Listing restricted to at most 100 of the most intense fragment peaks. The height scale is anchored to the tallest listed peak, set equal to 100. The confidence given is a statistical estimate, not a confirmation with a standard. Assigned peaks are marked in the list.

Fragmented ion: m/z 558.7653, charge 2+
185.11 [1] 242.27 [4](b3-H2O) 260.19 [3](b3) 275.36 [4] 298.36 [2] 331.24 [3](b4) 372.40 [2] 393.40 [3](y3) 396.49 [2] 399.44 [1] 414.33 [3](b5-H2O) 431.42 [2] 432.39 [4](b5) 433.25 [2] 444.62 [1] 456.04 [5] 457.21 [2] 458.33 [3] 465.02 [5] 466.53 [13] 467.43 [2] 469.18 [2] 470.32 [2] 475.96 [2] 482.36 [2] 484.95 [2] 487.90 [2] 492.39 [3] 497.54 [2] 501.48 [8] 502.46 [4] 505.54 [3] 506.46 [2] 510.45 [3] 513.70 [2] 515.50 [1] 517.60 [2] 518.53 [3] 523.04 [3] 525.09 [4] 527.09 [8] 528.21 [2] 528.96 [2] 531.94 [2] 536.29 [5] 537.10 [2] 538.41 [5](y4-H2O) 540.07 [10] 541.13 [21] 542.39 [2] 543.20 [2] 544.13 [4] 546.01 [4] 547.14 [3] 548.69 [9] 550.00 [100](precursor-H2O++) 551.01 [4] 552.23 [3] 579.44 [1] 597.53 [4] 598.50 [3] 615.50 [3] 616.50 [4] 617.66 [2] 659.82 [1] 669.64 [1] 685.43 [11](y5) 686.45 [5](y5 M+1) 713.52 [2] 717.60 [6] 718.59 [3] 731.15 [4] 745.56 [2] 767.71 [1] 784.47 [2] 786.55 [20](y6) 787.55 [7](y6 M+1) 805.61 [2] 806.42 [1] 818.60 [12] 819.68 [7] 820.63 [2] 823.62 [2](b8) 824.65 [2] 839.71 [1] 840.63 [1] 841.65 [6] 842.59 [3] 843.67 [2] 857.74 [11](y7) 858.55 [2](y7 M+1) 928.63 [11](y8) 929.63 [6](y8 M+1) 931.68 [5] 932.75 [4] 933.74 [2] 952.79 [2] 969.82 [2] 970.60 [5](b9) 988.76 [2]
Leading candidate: STAATEYVM(+15.99)K
Est. probability: 99%
PTMs: oxidation on M9
Chemical formula: C47H77N11O18S
Precursor error: -0.7 ppm
Intensity explained: 42%

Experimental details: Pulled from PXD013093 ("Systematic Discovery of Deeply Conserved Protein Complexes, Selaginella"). Species: Selaginella moellendorffii. Recorded for this sample: run type: fraction series; material: green tissue; extract: native protein extract, size exclusion chromatography; fraction: SEC fraction 30. Protein cleavage by trypsin. Mass spectrometer: Orbitrap Fusion Lumos. Low-resolution MS/MS; allow 0.5 m/z on fragment masses.